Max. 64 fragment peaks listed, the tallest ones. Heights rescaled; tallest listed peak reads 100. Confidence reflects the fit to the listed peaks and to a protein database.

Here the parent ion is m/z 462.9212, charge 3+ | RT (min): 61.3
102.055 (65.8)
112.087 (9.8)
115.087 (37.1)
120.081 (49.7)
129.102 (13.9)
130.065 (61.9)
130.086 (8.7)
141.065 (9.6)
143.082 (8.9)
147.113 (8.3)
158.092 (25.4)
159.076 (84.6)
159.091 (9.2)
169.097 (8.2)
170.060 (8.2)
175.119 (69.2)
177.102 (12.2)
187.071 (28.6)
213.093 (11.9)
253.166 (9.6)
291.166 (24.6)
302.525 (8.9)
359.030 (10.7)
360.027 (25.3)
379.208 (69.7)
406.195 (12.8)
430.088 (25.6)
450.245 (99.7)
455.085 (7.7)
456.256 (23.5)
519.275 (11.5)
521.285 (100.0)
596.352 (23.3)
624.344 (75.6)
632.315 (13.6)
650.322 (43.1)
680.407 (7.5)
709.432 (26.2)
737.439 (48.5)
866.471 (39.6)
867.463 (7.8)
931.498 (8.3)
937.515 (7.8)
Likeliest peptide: DALRPALEAAGFR (almost certain, 99%)
PTMs: none
Molecular formula: C61H99N19O18
Precursor mass error: +0.2 ppm
Explained intensity: 77%
Bonds covered: 8 of 12
Precursor neutral mass: 1385.742 Da
Matched peaks:
- 102.06: imm(E)
- 112.09: imm(R-NH3)
- 115.09: AA-CO internal
- 120.08: imm(F)
- 143.08: AA internal
- 158.09: y1-NH3
- 159.08: a2
- 169.10: PA internal
- 175.12: y1
- 187.07: b2
- 379.21: y3
- 450.25: y4
- 456.26: b4
- 521.29: y5
- 596.35: a6
- 624.34: b6
- 632.32: y6-H2O
- 650.32: y6
- 709.43: a7
- 737.44: b7
- 866.47: b8
- 931.50: y9
- 937.52: b9

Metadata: Organism of origin: Microbacterium sp. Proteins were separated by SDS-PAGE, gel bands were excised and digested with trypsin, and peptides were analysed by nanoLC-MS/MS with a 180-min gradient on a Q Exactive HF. The sample: strain: HG3. The enzyme used for digestion was trypsin. Spectrometer: Q Exactive HF.